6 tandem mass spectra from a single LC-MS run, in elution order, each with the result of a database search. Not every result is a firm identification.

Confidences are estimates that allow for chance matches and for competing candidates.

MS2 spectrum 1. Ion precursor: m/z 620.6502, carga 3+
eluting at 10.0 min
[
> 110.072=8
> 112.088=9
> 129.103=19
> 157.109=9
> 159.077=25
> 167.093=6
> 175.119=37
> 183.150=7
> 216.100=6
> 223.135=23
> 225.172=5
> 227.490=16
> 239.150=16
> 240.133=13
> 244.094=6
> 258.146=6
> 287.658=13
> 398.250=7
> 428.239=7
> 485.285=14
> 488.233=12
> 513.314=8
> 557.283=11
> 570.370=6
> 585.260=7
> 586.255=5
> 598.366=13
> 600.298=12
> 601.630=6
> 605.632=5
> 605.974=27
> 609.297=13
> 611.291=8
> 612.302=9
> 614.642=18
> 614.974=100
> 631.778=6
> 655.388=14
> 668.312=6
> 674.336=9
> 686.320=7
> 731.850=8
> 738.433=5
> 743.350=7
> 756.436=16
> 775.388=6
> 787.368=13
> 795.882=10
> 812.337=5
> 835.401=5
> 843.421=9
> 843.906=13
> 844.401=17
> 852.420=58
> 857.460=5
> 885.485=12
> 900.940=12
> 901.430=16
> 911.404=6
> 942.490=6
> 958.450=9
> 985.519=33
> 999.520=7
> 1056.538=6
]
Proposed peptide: RLQSIGTENTE[Carbamidomethyl]ENRR, fair, 65%
What each peak is: {"112.09": "R-NH3 immonium", "157.11": "y1-H2O", "159.08": "int. GT", "175.12": "y1", "216.10": "int. QS", "223.14": "y3++", "240.13": "int. SIG-H2O", "244.09": "int. EN", "258.15": "int. SIG", "287.66": "y4++", "398.25": "b3", "428.24": "y3-NH3", "485.29": "b4", "488.23": "y7++", "557.28": "y4-NH3", "570.37": "a5", "586.26": "int. E[Carbamidomethyl]ENR", "598.37": "b5", "614.64": "precursor-H2O+++", "614.97": "precursor-NH3+++", "631.78": "y10++", "655.39": "b6", "731.85": "y12++", "738.43": "b7-H2O", "743.35": "y5-NH3", "756.44": "b7", "787.37": "y13-NH3++", "795.88": "y13++", "843.42": "b14++", "843.91": "y14-NH3++", "844.40": "y6-NH3", "852.42": "y14++", "885.49": "b8", "958.45": "y7-NH3", "999.52": "b9"}

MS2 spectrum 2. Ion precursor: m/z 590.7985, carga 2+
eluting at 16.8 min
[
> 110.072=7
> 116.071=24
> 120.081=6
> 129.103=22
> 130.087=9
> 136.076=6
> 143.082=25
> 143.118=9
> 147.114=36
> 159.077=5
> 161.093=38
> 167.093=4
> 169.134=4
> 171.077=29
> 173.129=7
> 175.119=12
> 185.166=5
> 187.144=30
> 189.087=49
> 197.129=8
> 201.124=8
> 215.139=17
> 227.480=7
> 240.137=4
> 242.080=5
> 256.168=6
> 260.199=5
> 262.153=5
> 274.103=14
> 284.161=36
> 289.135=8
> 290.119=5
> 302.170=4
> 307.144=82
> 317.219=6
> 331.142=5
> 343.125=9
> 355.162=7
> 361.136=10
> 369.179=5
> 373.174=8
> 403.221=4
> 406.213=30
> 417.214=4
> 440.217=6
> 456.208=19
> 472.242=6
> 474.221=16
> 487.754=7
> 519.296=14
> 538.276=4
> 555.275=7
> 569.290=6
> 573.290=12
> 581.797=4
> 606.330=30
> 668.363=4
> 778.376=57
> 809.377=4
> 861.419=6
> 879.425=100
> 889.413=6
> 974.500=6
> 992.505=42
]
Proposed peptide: STLTD[Carbamidomethyl]SLVC[Carbamidomethyl]K, good, 90%
Elemental formula: C48H85N13O19S; Explained intensity: 78%; Backbone bonds with an ion: 8 of 9; Stretches of unproven order: S1-T2
What each peak is: {"129.10": "y1-H2O", "130.09": "y1-NH3", "147.11": "y1", "161.09": "a2", "171.08": "b2-H2O", "173.13": "int. SL-CO", "187.14": "int. TL-CO", "189.09": "b2", "197.13": "int. TL-H2O", "201.12": "int. SL", "215.14": "int. TL", "274.10": "int. TD[Carbamidomethyl]", "284.16": "b3-H2O", "289.14": "y2-H2O", "290.12": "y2-NH3", "302.17": "b3", "307.14": "y2", "343.13": "int. TD[Carbamidomethyl]S-H2O", "355.16": "int. D[Carbamidomethyl]SL-H2O", "361.14": "int. TD[Carbamidomethyl]S", "373.17": "int. D[Carbamidomethyl]SL", "403.22": "b4", "406.21": "y3", "440.22": "y7++", "472.24": "int. D[Carbamidomethyl]SLV", "474.22": "int. LTD[Carbamidomethyl]S", "487.75": "y8-H2O++", "519.30": "y4", "538.28": "y9-H2O++", "581.80": "precursor-H2O++", "606.33": "y5", "778.38": "y6", "861.42": "y7-H2O", "879.43": "y7", "974.50": "y8-H2O", "992.51": "y8"}

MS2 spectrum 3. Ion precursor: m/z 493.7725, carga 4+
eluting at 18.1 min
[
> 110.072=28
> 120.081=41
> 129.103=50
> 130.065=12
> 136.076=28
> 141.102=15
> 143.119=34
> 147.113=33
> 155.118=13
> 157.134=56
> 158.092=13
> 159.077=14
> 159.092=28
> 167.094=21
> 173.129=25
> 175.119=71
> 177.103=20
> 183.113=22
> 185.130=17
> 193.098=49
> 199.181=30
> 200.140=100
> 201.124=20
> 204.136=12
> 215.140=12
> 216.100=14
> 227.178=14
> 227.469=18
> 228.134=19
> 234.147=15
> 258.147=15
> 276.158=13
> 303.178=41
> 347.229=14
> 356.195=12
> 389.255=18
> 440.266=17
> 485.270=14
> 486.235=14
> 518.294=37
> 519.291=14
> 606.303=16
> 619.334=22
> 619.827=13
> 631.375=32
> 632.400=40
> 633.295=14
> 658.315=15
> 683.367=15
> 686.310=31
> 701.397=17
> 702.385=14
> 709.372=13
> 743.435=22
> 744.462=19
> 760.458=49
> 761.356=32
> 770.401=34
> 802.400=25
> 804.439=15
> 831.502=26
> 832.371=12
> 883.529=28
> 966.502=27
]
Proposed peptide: KHLEINPD[Carbamidomethyl]HSIIETLR, speculative, 20%; KHLEINPDH[Carbamidomethyl]SIIETLR, speculative, 20%
Same sequence; the site is what is uncertain.
What each peak is for the leading candidate: {"110.07": "H immonium", "158.09": "y1-NH3", "175.12": "y1", "389.26": "y3", "518.29": "y4", "606.30": "b10-NH3++", "619.33": "y10++", "631.38": "y5", "744.46": "y6", "831.50": "y7"}

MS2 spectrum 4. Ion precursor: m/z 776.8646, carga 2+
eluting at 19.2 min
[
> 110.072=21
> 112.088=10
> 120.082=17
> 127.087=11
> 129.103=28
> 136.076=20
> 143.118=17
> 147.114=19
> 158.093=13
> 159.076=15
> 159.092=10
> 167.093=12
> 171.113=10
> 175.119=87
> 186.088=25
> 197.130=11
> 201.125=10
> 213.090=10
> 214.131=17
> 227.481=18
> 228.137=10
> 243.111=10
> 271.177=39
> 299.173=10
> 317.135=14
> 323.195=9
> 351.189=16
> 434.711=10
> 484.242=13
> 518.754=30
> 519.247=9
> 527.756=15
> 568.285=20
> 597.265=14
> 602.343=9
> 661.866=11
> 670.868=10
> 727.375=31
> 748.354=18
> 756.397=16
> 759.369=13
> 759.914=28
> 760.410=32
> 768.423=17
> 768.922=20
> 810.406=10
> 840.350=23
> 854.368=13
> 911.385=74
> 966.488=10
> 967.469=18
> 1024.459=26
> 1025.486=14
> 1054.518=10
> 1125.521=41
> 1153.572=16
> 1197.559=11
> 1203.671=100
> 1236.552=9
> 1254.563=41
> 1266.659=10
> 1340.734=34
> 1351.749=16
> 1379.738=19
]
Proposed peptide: AGGIETIANEYSD[Carbamidomethyl]R, fair, 70%
What each peak is: {"112.09": "R-NH3 immonium", "136.08": "Y immonium", "158.09": "a3", "175.12": "y1", "186.09": "b3", "228.14": "int. GGI", "271.18": "a4", "299.17": "b4", "597.27": "y4", "810.41": "b9-NH3", "840.35": "y6", "911.39": "y7", "1125.52": "y9", "1236.55": "y10-H2O", "1254.56": "y10"}

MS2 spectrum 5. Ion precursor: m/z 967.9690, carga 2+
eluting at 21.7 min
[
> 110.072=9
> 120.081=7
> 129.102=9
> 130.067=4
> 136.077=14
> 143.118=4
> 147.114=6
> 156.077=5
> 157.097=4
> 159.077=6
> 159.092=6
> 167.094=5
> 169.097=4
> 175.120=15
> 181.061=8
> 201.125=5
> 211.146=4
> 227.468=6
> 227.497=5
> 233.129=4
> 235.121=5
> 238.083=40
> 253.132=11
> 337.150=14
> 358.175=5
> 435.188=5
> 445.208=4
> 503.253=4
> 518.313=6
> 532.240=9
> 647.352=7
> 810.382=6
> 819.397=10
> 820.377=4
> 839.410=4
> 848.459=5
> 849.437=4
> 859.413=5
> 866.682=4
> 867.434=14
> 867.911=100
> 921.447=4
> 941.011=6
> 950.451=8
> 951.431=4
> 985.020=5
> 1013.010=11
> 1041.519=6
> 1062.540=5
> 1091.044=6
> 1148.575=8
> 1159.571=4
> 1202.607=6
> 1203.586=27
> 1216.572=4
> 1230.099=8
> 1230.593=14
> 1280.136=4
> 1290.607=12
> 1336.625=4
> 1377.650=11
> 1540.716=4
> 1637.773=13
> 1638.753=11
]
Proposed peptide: LSPPYSSPQEFAQD[Carbamidomethyl]VGR, fair, 70%
What each peak is: {"120.08": "F immonium", "129.10": "int. VG-CO", "136.08": "Y immonium", "157.10": "int. VG", "175.12": "y1", "201.13": "b2", "435.19": "int. PYSS", "503.25": "y4", "810.38": "y14-H2O++", "819.40": "y14++", "849.44": "y7", "859.41": "y15-NH3++", "867.91": "y15++", "1203.59": "y10", "1216.57": "b11-NH3", "1290.61": "y11", "1377.65": "y12", "1540.72": "y13", "1637.77": "y14"}

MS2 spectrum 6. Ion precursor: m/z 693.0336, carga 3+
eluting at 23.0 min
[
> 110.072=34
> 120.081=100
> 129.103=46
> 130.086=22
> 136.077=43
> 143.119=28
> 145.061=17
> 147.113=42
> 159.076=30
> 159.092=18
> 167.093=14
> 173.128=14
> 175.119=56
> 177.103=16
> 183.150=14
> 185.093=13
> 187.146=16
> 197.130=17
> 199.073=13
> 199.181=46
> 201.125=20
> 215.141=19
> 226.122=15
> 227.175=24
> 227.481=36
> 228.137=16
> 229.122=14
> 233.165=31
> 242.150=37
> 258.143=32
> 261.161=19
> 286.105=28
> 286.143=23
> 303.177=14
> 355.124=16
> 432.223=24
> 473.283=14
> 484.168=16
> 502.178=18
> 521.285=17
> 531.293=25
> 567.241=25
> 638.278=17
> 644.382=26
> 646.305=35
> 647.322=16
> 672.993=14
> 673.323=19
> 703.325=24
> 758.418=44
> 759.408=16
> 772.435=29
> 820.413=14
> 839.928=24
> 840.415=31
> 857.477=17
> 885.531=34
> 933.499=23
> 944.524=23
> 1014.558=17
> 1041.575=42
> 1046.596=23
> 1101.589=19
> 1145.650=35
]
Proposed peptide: ILATPPQEDAPSVD[Carbamidomethyl]IANIR, tentative, 40%
What each peak is: {"175.12": "y1", "199.18": "a2", "227.18": "b2", "473.28": "y4", "521.29": "y9++", "758.42": "y6", "839.93": "y15++", "857.48": "y7", "944.52": "y8", "1041.58": "y9"}

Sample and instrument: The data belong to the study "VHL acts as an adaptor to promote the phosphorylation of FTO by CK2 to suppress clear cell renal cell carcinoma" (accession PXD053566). The sample is from Homo sapiens. Peptides separated by nano-LC and analysed on a Q Exactive HF-X with nanospray ESI; full scan m/z 350-1500 at 60000 resolution, top-40 HCD MS/MS at 15000 resolution, NCE 27%. Enzyme: trypsin. The technique used to fragment the peptides was HCD.